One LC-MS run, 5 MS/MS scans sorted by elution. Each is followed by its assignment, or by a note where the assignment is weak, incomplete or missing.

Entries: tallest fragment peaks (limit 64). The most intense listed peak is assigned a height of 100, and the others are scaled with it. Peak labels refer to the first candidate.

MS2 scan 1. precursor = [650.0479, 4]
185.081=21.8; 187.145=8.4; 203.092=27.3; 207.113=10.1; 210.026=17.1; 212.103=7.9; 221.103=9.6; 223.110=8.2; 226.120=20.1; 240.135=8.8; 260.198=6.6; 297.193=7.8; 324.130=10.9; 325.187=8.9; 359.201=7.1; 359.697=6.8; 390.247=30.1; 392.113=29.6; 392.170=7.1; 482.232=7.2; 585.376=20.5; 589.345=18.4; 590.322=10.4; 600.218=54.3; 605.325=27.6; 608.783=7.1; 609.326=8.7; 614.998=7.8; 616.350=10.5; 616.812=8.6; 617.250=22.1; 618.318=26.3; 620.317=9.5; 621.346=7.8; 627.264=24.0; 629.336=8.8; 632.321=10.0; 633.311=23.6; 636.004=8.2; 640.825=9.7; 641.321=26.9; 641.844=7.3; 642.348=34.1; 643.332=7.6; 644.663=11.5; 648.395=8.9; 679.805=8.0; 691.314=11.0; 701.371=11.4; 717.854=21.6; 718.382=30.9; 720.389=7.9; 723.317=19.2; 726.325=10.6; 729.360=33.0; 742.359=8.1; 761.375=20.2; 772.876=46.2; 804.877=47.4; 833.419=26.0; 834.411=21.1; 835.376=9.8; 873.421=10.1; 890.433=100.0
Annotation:
ion	m/z
b4++	212.103
y6+++	240.135
b3+	324.130
y6++	359.697
y3+	390.247
y5+	589.345
b17+++	627.264
y6+	718.382
b7+	726.325
y7+	833.419
y8+	890.433
Assignment: HQ[Deamidated]GVM[Oxidation]VGMGQKDC[Carbamidomethyl]YVGDEAQSKR, weak / HQGVM[Oxidation]VGMGQKDC[Carbamidomethyl]YVGDEAQSKR at M+1, very weak

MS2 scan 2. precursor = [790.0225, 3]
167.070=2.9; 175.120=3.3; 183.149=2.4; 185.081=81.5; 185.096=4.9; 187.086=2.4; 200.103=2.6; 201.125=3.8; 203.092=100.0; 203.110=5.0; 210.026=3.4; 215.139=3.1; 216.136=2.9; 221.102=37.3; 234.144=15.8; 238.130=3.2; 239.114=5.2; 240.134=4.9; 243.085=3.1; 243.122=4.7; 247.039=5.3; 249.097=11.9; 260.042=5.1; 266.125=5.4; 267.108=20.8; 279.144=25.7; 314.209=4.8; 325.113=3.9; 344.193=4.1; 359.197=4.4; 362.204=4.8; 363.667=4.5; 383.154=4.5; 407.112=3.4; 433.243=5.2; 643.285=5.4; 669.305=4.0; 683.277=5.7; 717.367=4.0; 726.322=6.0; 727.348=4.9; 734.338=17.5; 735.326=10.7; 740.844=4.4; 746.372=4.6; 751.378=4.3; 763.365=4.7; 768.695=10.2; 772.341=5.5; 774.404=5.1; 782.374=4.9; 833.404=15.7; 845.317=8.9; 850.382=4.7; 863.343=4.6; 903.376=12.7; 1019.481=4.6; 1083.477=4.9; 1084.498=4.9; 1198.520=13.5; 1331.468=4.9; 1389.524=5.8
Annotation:
ion	m/z
y2-H2O+	216.136
y2+	234.144
a2+	239.114
b2-H2O+	249.097
b2+	267.108
y3-H2O+	344.193
y3+	362.204
b7++	363.667
y4+	433.243
b12++	643.285
b6+	669.305
b7+	726.322
y7+	734.338
y8+	833.404
y16++	850.382
y10+	1083.477
y11+	1198.520
Assignment: HQ[Deamidated]GVM[Oxidation]VGMGQKDSYVGDEAQSK, strong
Theoretical neutral mass: 2367.0471 Da
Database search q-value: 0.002

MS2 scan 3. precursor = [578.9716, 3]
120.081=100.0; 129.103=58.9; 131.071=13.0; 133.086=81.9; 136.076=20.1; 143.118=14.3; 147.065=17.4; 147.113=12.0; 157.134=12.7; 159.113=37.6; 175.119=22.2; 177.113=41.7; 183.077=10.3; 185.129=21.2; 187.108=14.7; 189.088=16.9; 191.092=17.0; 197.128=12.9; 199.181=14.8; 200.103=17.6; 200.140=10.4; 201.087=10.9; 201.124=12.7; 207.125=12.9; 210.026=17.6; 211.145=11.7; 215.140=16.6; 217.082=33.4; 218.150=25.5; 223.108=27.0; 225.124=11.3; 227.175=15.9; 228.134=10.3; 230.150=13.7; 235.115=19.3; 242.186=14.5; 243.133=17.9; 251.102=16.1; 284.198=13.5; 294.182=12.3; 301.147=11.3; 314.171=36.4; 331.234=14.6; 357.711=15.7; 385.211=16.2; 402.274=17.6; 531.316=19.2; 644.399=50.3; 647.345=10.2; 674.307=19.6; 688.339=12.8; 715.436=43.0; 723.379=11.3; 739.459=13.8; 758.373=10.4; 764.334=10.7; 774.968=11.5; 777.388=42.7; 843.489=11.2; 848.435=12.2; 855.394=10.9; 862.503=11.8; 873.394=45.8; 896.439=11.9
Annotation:
ion	m/z
imm F	120.081
y1-H2O+	129.103
y1+	147.113
b2-NH3+	183.077
b2+	200.103
y2-H2O+	200.140
y2-NH3+	201.124
y2+	218.150
int. AIE	314.171
y3+	331.234
int. AIEA	385.211
y4+	402.274
y5+	531.316
y6+	644.399
y7+	715.436
b7+	758.373
b8-H2O+	855.394
y8+	862.503
b8+	873.394
Assignment: AQTKEQ[Deamidated]ADFAIEALAK, strong / AQTKEQ[Deamidated]ADFALEALAK, very weak
Theoretical neutral mass: 1733.8836 Da

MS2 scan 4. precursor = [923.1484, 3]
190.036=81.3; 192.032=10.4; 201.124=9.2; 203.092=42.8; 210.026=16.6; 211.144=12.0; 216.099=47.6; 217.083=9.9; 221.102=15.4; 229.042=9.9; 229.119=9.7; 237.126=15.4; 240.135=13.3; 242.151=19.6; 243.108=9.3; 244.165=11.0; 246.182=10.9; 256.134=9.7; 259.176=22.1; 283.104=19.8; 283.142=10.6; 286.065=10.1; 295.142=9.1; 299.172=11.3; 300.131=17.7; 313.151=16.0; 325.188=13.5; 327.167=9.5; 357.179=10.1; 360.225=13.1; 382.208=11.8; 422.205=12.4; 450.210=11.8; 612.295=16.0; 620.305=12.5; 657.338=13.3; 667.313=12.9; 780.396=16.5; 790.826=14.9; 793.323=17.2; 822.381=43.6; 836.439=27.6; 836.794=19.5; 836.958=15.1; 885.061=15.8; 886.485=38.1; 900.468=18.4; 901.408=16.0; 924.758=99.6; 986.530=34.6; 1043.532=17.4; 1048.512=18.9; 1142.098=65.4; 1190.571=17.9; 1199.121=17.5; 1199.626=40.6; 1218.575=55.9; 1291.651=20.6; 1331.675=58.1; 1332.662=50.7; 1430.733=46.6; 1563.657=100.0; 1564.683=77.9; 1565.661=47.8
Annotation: no ion series assigned
Assignment: unidentified

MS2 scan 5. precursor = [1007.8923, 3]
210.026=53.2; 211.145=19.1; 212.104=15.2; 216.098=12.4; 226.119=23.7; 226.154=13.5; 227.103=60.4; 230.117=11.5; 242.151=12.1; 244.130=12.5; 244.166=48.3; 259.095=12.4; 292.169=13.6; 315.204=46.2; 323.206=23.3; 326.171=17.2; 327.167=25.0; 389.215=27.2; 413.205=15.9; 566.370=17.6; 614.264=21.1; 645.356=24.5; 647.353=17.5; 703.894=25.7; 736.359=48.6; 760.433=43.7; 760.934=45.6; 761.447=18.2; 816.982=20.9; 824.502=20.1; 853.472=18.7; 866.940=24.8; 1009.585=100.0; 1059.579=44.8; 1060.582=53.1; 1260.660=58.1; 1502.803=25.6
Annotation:
ion	m/z
int. GGT	216.098
b3-H2O+	226.119
b3+	244.130
y4+	389.215
b13++	647.353
b14++	703.894
y7+	736.359
b15++	760.433
b15++ 13C	760.934
b16++	816.982
y10+	1059.579
y10+ 13C	1060.582
y12+	1260.660
Assignment: VSGGGTKVQHVKDIILQSNPLLEAFGNAK at M+1, strong
Theoretical neutral mass: 3019.6455 Da
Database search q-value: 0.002

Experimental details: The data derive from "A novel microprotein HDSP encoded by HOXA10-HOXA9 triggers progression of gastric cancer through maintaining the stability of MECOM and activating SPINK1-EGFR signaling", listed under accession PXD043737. The sample was prepared from Homo sapiens. Digestion enzyme: trypsin. Note that the data were acquired on Q Exactive HF with HCD fragmentation.